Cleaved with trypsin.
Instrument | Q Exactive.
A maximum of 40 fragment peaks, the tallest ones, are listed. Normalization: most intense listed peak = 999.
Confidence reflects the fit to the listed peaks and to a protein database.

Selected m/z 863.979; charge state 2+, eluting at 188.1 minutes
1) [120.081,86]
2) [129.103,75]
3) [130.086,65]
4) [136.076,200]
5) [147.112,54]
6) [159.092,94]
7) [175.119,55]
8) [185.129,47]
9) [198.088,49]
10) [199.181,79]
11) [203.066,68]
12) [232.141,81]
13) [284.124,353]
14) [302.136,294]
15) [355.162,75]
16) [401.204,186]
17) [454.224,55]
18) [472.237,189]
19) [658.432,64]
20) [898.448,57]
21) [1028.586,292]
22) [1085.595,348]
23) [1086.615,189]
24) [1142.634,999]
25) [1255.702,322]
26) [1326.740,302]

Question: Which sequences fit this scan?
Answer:
1. DSVVALGGPSWTVLLGR 99%

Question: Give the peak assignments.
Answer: 159.092 (immonium W), 175.119 (y(1)), 185.129 (internal AL), 203.066 (b(2)), 232.141 (y(2)), 284.124 (b(3)-H2O), 302.136 (b(3)), 401.204 (b(4)), 454.224 (b(5)-H2O), 472.237 (b(5)), 658.432 (y(6)), 1028.586 (y(9)), 1085.595 (y(10)), 1142.634 (y(11)), 1255.702 (y(12)), 1326.740 (y(13))

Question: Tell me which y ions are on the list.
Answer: y1, y2, y6, y9, y10, y11, y12 and y13.

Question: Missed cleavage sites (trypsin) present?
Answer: Zero missed sites.

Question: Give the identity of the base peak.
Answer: For m/z 1142.634, the assignment is y(11): the last 11 residues (GGPSWTVLLGR), charge 1+.